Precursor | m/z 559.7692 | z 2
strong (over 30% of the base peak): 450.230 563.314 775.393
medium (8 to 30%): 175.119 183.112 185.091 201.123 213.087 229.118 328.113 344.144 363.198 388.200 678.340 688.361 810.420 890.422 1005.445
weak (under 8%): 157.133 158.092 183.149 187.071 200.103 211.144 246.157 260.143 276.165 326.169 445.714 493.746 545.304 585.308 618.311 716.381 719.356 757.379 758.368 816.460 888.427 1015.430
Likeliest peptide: LDDPDLSSTR - almost certain
Mass error: -1.1 ppm
Share of listed intensity explained: 80%
Backbone bonds with an ion: 9 of 9
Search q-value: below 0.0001
Organism: Ruegeria pomeroyi
Measured neutral mass: 1117.524 Da
Stretches of unproven order: none
Interpreted peaks: y1-NH3 (158.092), y1 (175.119), internal DP-CO (185.091), a2 (201.123), internal DP (213.087), b2 (229.118), y2 (276.165), internal PDL (326.169), internal DDP (328.113), b3 (344.144), y3 (363.198), y7(2+) (388.200), y8(2+) (445.714), y4 (450.230), y5-H2O (545.304), y5 (563.314), y6 (678.340), y7-H2O (757.379), y7-NH3 (758.368), y7 (775.393), y8 (890.422), y9 (1005.445)

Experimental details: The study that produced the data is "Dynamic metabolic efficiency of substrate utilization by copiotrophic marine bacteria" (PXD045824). Species in the dataset: Alteromonas macleodii and Ruegeria pomeroyi DSS-3. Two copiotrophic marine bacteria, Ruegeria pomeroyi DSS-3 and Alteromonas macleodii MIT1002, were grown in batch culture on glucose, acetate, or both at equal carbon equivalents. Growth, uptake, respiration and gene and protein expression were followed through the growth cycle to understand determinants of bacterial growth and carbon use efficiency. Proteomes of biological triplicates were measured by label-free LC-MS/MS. Experimental condition: strain: DSS-3; material: cells; medium: acetate. Digestion was done with trypsin. Acquisition was done on Orbitrap Fusion.